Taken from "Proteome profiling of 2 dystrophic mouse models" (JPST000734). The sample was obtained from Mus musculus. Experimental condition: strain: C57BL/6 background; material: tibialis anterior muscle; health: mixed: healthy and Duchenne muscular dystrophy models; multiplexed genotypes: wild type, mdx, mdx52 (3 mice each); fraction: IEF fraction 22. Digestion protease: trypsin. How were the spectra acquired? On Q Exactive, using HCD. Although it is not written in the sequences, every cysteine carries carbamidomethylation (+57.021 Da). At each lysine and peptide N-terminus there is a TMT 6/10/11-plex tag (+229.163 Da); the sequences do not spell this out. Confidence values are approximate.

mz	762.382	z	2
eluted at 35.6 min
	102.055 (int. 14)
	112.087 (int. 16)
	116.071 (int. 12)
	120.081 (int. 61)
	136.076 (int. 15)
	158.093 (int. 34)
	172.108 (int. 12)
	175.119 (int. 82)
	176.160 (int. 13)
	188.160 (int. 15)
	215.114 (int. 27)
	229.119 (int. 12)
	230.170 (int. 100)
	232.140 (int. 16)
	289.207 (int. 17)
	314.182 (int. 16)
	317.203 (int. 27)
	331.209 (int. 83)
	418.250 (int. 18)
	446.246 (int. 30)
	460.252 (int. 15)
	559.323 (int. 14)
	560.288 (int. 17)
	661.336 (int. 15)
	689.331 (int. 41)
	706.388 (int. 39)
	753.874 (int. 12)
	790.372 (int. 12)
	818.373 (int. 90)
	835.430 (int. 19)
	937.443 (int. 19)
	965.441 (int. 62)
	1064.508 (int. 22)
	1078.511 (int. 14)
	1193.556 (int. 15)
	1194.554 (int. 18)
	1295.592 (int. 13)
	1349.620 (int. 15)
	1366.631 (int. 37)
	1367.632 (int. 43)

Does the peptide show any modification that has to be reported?
No, none to report.

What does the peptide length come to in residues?
11 residues in total.

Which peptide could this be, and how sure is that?
SENEEFVEVGR
Estimated confidence: 99%

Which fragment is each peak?
230.170,intact tag
818.373,b5
331.209,y3
175.119,y1
965.441,b6
120.081,immonium F
689.331,b4
706.388,y6
158.093,y1-NH3
446.246,b2
215.114,y2-NH3
317.203,b1
1064.508,b7
835.430,y7
937.443,a6
1194.554,b8 M+1
418.250,a2
560.288,b3
289.207,a1
232.140,y2
314.182,y3-NH3
112.087,immonium R-NH3
1193.556,b8
460.252,y4
661.336,a4
1078.511,y9
102.055,immonium E
559.323,y5
753.874,precursor-NH3^2
229.119,internal VE

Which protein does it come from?
cAMP-dependent protein kinase type I-alpha regulatory subunit (Prkar1a, Q9DBC7), residues 307 to 317.